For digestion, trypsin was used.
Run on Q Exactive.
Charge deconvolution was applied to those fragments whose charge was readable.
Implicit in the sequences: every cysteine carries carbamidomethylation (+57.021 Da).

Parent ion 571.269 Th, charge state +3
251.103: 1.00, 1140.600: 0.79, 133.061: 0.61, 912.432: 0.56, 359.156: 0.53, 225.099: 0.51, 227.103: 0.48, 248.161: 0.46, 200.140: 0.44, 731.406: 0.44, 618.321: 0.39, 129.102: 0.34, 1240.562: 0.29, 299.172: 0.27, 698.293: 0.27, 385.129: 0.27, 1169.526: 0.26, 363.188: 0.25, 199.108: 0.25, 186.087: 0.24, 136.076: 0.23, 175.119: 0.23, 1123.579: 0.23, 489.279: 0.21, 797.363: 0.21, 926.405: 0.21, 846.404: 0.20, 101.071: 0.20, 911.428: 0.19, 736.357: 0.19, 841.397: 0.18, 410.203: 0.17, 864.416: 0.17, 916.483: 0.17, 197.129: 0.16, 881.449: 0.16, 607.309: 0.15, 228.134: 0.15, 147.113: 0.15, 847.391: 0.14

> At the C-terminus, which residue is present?
Asparagine, N.

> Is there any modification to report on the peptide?
None to report.

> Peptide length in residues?
15 residues long.

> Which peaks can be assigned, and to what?
133.06 y1 +N, 359.16 y3 +PE, 225.10 b2 +SH, 385.13 b3 +C, 698.29 b6 +IAE, 797.36 b7 +V, 926.41 b8 +E, 1169.53 b10 +KD, 1240.56 b11 +A

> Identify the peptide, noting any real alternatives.
SHCIAEVEKDAIPEN (near certain)

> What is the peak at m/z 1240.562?
The ion b11 accounts for m/z 1240.562: the first 11 residues (SHCIAEVEKDA), charge 1+.

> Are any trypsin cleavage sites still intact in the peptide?
1; cleavage was missed after K9.